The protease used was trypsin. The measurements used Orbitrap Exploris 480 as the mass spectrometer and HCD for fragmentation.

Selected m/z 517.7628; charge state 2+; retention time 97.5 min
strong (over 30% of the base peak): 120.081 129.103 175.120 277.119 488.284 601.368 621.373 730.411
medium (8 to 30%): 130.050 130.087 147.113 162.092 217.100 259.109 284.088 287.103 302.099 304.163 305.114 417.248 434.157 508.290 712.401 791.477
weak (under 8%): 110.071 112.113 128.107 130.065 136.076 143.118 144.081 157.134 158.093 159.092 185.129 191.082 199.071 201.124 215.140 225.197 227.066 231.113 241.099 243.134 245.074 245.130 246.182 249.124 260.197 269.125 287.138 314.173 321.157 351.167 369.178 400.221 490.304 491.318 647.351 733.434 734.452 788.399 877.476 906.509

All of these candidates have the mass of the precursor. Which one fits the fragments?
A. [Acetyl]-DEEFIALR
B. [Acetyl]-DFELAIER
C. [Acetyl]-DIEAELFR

B, i.e. [Acetyl]-DFELAIER. b and y ions with a match: 2 for A, 9 for B and 2 for C.

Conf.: 0.85
Matched peaks: 277.119 is a2; 601.368 is y5; 730.411 is y6; 488.284 is y4; 120.081 is Imm-F; 175.120 is y1; 305.114 is b2; 417.248 is y3; 434.157 is b3; 712.401 is y6-H2O; 130.050 is a1; 287.103 is b2-H2O; 304.163 is y2; 215.140 is EL-CO internal; 287.138 is y2-NH3; 243.134 is EL internal; 158.093 is y1-NH3; 185.129 is LA internal; 400.221 is y3-NH3; 314.173 is ELA internal; 157.134 is LA-CO internal; 877.476 is y7